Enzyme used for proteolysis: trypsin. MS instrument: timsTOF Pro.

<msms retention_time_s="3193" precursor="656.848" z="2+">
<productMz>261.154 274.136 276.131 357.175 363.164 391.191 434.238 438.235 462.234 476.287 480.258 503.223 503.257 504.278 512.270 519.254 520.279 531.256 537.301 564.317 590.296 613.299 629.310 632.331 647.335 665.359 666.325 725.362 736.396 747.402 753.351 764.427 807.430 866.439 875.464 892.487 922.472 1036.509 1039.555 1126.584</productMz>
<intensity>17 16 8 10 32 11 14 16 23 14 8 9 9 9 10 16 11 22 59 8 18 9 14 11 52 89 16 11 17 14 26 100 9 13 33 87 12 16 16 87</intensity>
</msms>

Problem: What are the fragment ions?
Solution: y2 +NK = 261.15 | y4 +YL = 537.30 | y5 +Q = 665.36 | y6 +V = 764.43 | y7 +Q = 892.49 | y8 +F = 1039.56 | y8²⁺ = 520.28 | y9 +S = 1126.58 | b3 +SVS = 274.14 | y6-NH3 = 747.40 | y7-NH3 = 875.46 | y7-NH3²⁺ = 438.24 | b5-H2O = 531.26 | FQ internal = 276.13 | SFQ internal = 363.16 | VSFQ internal = 462.23 | FQVQ internal = 503.26 | VQYL internal = 504.28 | QVQY internal = 519.25

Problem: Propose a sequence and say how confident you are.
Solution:
  SVSFQVQYLNK, near certain, 99%

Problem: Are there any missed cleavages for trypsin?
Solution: Missed sites: 0.